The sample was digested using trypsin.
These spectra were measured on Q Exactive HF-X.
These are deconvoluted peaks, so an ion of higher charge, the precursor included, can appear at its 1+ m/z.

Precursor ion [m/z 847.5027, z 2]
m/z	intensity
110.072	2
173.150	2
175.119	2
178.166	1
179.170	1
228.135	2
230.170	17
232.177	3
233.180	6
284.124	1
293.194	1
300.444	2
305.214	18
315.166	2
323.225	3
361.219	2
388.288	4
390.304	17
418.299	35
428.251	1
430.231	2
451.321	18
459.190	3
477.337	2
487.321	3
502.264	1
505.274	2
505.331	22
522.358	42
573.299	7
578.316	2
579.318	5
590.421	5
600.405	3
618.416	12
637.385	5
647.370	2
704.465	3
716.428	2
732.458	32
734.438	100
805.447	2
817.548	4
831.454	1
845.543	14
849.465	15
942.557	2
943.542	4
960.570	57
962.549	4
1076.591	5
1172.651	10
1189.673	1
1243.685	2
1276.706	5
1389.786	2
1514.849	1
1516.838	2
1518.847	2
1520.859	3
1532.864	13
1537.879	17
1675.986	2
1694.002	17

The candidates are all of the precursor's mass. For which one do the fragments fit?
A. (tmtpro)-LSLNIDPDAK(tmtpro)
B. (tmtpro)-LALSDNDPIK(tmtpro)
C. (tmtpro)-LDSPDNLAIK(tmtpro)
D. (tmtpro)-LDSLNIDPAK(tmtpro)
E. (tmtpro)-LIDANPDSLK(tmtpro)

(A)

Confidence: high
Identified fragments: 451.32 = y1+ | 522.36 = y2+ | 637.39 = y3+ | 734.44 = y4+ | 849.47 = y5+ | 962.55 = y6+ | 1076.59 = y7+ | 1189.67 = y8+ | 1276.71 = y9+ | 418.30 = b1+ | 505.33 = b2+ | 618.42 = b3+ | 732.46 = b4+ | 845.54 = b5+ | 960.57 = b6+ | 1172.65 = b8+ | 1243.69 = b9+ | 716.43 = y4-H2O+ | 831.45 = y5-H2O+ | 487.32 = b2-H2O+ | 600.41 = b3-H2O+ | 942.56 = b6-H2O+ | 943.54 = b6-NH3+ | 390.30 = a1+ | 477.34 = a2+ | 590.42 = a3+ | 704.47 = a4+ | 817.55 = a5+ | 1694.00 = precursor+ | 228.14 = internal LN | 284.12 = internal PDA | 315.17 = internal SLN | 428.25 = internal SLNI | 305.21 = cleaved tag